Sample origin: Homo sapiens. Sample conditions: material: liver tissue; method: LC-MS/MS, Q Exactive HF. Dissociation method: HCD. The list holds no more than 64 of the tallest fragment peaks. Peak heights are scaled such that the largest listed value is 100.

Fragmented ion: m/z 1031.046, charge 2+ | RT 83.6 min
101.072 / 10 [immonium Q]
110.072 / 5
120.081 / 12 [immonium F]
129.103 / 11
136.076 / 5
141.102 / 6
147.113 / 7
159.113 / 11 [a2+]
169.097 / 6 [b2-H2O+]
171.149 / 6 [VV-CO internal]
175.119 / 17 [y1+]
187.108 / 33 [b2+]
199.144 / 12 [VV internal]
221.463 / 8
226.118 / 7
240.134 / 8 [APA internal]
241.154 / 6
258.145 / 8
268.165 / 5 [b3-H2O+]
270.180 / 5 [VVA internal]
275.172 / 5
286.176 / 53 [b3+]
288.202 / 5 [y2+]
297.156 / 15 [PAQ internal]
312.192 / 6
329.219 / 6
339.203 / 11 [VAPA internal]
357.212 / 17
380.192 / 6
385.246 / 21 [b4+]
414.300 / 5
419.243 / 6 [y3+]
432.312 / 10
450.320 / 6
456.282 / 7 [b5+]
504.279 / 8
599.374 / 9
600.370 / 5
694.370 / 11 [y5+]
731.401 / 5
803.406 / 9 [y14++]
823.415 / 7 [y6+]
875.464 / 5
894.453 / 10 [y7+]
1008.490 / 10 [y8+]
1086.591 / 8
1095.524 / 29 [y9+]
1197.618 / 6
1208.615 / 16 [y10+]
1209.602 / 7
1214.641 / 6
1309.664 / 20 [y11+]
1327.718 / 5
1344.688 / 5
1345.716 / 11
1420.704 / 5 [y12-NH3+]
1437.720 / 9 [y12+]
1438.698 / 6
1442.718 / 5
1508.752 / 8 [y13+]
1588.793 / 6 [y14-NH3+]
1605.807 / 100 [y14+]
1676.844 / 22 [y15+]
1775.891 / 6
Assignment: SVVVAPAQTLSNAEFQMLR
Assignment confidence: high, 99%
Competing matches: nothing close
PTMs: none | Chemical formula: C90H149N25O28S | Calculated mass: 2060.0725 Da | Explained intensity: 70% | Bond coverage: 16 of 18 | Precursor neutral mass: 2060.077 Da | Residues the ladder does not order: S1-V2, F15-Q16